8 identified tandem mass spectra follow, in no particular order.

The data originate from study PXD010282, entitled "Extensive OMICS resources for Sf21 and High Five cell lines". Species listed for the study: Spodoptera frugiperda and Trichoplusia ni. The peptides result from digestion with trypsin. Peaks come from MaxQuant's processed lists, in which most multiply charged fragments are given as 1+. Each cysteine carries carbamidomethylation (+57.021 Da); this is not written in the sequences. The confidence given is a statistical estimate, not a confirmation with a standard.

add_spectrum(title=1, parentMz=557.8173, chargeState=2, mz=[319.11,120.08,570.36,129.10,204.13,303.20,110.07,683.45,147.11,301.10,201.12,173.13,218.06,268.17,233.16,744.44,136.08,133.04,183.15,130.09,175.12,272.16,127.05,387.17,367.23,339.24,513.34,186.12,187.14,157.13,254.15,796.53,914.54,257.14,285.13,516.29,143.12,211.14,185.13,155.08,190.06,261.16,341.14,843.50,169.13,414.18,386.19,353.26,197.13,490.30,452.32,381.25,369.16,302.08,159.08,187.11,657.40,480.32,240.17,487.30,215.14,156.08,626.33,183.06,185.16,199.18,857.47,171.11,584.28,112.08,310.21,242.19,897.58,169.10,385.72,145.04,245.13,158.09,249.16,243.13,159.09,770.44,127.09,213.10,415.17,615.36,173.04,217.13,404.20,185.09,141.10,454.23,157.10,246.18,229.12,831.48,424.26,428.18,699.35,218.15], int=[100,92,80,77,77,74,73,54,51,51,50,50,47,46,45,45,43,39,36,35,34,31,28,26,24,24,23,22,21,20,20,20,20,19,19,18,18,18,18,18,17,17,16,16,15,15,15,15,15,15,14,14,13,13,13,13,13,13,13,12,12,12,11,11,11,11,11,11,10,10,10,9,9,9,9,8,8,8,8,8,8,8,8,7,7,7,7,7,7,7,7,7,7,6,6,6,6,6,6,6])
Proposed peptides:
#1 CGTLLGPIVGK 99%
Ions assigned:
y1-18	129.10
y1-17	130.09
a1	133.04
y1	147.11
y2-18	186.12
y2-17	187.11
a2	190.06
y2	204.13
b2	218.06
int(LGP)	268.17
int(GTL)	272.16
b3-18	301.10
y3	303.20
int(PIV)	310.21
b3	319.11
int(GPIV)	367.23
int(LLGP)	381.25
b4-18	414.18
y5	513.34
y6	570.36
b6-18	584.28
y7	683.45
b7	699.35
y8	796.53
y9	897.58

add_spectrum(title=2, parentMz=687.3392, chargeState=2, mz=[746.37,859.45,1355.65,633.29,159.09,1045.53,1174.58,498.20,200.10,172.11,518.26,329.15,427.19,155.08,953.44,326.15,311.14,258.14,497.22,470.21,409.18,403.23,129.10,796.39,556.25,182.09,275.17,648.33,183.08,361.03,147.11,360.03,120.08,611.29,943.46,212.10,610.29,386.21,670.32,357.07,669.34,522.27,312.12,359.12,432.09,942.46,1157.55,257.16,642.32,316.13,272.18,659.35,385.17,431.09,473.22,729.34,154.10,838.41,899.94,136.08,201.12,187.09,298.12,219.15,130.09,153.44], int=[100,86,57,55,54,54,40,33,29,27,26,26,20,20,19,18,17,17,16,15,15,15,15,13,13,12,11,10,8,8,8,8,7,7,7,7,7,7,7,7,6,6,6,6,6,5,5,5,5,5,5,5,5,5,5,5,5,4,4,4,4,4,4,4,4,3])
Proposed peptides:
#1 QAEWLLDDQQK 99%
Ions assigned:
y1-18	129.10
y1-17	130.09
y1	147.11
immonium W	159.09
a2	172.11
b2-18	182.09
b2-17	183.08
b2	200.10
y2-18	257.16
y2-17	258.14
y2	275.17
b3-18	311.14
b3-17	312.12
int(EW)	316.13
b3	329.15
int(DDQ)	359.12
y3-17	386.21
y3	403.23
b4-18	497.22
b4-17	498.20
y4	518.26
y5	633.29
y6-17	729.34
y6	746.37
b7-18	838.41
y7	859.45
b8-18	953.44
y8	1045.53
y9-17	1157.55
y9	1174.58

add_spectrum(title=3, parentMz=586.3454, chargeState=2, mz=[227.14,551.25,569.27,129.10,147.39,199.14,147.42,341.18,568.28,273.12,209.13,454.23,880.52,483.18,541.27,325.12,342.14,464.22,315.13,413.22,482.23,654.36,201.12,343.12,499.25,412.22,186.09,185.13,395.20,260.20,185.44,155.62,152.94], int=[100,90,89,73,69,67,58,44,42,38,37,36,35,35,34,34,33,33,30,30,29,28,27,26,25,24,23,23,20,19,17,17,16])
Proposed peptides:
#1 KYILHEQLK 90%
Ions assigned:
y1-18	129.10
y2	260.20
y5	654.36
y7	880.52

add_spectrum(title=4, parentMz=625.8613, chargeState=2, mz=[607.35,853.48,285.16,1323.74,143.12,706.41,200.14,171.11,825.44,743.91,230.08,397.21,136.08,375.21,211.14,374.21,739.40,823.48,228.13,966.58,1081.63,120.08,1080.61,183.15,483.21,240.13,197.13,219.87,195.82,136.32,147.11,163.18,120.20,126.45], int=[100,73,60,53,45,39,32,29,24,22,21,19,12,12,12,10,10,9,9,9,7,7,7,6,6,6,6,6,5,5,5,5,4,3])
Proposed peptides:
#1 AVNLFVPIYSK 99%
Ions assigned:
immonium F	120.08
immonium Y	136.08
a2	143.12
y1	147.11
b2	171.11
int(PI-28)	183.15
int(VP)	197.13
int(NL-28)	200.14
int(PI)	211.14
int(NL)	228.13
b3	285.16
int(PIY)	374.21
y3	397.21
y5	607.35
y6	706.41
y7	853.48
y8	966.58
y9	1080.61

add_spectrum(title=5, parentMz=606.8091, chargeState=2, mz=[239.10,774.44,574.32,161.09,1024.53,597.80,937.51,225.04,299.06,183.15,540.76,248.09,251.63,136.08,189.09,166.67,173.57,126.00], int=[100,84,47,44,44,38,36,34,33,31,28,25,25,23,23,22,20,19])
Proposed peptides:
#1 TSSYTVEAGAVK 90%
Ions assigned:
immonium Y	136.08
a2	161.09
b2	189.09
y6	574.32
y8	774.44
y9	937.51
y10	1024.53

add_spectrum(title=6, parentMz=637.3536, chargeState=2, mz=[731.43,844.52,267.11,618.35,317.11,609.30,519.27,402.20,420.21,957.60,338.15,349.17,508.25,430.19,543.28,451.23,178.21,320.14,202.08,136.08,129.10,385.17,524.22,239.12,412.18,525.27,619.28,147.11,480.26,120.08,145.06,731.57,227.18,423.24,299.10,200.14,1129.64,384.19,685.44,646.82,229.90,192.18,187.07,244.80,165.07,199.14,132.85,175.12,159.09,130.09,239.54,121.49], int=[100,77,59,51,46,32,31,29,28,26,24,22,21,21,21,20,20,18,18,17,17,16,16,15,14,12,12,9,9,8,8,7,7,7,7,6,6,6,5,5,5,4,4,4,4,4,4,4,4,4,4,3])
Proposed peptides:
#1 SGGDLLIVVASDK 99%
Ions assigned:
y1-18	129.10
y1-17	130.09
b2	145.06
y1	147.11
int(VV)	199.14
b3	202.08
int(LL)	227.18
b4-18	299.10
b4	317.11
y3	349.17
y4-18	402.20
b5-18	412.18
y4	420.21
b5	430.19
y5	519.27
b6-18	525.27
b6	543.28
y6	618.35
y7	731.43
y8	844.52
y9	957.60
y11	1129.64

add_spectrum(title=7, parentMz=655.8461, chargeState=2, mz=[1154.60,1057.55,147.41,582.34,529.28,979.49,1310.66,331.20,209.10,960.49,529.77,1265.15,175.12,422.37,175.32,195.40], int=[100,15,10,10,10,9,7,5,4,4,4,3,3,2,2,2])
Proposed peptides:
#1 GVPPGGTYPAAPAR 90%
Ions assigned:
y1	175.12
y11(2+)	529.28
y6	582.34
y10	960.49
y11	1057.55
y12	1154.60

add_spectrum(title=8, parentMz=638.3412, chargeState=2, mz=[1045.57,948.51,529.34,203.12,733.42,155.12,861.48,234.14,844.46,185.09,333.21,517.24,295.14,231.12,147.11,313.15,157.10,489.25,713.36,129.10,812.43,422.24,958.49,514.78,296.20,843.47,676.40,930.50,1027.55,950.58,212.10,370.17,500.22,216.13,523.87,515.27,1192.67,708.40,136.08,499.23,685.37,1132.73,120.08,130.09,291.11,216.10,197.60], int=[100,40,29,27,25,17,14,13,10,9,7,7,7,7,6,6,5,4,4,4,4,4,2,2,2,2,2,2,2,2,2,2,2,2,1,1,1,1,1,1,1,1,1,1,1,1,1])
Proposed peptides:
#1 VMPSQGFPVVSK 99%
Ions assigned:
immonium F	120.08
y1-18	129.10
y1-17	130.09
y1	147.11
int(PS-28)	157.10
int(PS)	185.09
a2	203.12
int(SQ)	216.10
y2-18	216.13
b2	231.12
y2	234.14
int(PSQ-18)	295.14
int(PVV)	296.20
int(PSQ)	313.15
y3	333.21
int(PSQG)	370.17
y8-18(2+)	422.24
y10-17(2+)	514.78
int(PSQGF)	517.24
y5	529.34
y6	676.40
y7	733.42
y8-18	843.47
y8-17	844.46
y8	861.48
y9-18	930.50
y9	948.51
y10	1045.57